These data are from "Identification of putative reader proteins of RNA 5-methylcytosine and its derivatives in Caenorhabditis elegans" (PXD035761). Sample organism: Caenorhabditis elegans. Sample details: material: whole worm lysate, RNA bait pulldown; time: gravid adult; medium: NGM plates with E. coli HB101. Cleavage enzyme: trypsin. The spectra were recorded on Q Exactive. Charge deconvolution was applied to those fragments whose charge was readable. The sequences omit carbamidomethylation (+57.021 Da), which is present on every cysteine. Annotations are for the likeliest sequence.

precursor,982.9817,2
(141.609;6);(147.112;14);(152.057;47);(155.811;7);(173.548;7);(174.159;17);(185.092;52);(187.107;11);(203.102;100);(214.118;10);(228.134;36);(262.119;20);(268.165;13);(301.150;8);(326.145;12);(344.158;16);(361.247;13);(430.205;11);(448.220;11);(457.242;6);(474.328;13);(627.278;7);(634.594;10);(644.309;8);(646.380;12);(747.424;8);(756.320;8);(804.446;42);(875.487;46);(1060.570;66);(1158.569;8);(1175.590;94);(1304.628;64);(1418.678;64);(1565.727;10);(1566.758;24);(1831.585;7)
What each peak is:
ion	m/z
y1	147.112
b2	187.107
internal-VN	214.118
internal-NF	262.119
b3-H2O	268.165
internal-SVN	301.150
y3	361.247
internal-SVNF	448.220
y4	474.328
b6-NH3	644.309
y6	646.380
y7	747.424
y8	804.446
y9	875.487
y12	1060.570
y13-NH3	1158.569
y13	1175.590
y14	1304.628
y15	1418.678
y16	1565.727
Leading candidate: VSVNFNEN[+0.9840]GGAAGTGDITLK
Conf.: high
Calculated monoisotopic mass: 1963.9487 Da | Mass error: +0.1 ppm | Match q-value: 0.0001 | Observed mass: 1963.949 Da | Order not shown by the fragments: V1-S2, V3-N4, G9-A11, G15-D16, T18-L19